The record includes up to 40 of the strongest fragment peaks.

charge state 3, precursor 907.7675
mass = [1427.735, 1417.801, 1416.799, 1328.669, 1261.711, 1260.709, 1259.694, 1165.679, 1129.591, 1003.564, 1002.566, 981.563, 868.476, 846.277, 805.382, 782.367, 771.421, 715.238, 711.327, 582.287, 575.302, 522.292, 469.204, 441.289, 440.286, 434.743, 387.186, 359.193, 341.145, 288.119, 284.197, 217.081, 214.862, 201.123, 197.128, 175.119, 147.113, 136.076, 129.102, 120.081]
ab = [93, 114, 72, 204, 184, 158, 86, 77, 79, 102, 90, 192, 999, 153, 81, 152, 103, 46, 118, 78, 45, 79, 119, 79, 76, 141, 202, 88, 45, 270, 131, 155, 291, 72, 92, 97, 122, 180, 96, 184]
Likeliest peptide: YDEC(cam)FMPENQLEAILPPVVEEAK
Reliability: 90%
Mods: carbamidomethylation on C4
Calculated monoisotopic mass: 2720.2714 Da
Share of listed intensity explained: 51%
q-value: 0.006
Order taken from the database: Y1-F5, P7-E12, A13-I14, P17-V18, V19-A22
Assigned peaks: {"120.081": "immonium F", "129.102": "y1-H2O", "136.076": "immonium Y", "147.113": "y1", "197.128": "int PV", "201.123": "y2-NH3", "341.145": "int PEN", "434.743": "y8²⁺", "469.204": "int PENQ", "522.292": "int PPVVE", "575.302": "y5", "582.287": "int PENQL", "711.327": "int PENQLE", "715.238": "b5", "771.421": "y7", "846.277": "b6", "868.476": "y8", "981.563": "y9", "1165.679": "y11"}

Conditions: The sample: organism: microbial mat metagenome (Epsilon- and Gammaproteobacteria); material: filamentous microbial biofilm; setting: shallow-water marine gas vent, about 3 m depth; extract: total protein, Laemmli buffer and urea, in-gel trypsin digest; method: label-free nanoLC-MS/MS, C18, Q Exactive HF, data-dependent acquisition. Proteolysis: trypsin.